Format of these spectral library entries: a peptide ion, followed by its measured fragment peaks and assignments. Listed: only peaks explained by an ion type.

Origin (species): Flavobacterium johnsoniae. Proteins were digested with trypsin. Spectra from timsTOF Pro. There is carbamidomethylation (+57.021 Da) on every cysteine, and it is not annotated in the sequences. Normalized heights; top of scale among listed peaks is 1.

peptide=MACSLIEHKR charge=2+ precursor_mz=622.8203
Mz 303.213 Int 0.05 y2 | Mz 363.118 Int 0.06 b3 | Mz 432.140 Int 0.02 b4-H2O | Mz 440.273 Int 0.07 y3 | Mz 548.294 Int 0.02 y9-H2O++ | Mz 563.230 Int 0.01 b5 | Mz 569.314 Int 0.21 y4 | Mz 664.399 Int 0.01 y5-H2O | Mz 676.318 Int 0.03 b6 | Mz 682.399 Int 0.29 y5
Mz 795.483 Int 0.21 y6 | Mz 882.517 Int 0.23 y7 | Mz 1025.518 Int 0.04 y8-NH3 | Mz 1042.551 Int 0.32 y8 | Mz 1070.519 Int 0.01 b9 | Mz 1113.580 Int 0.16 y9 | Mz 1244.624 Int 1.00 p
Certainty: 99%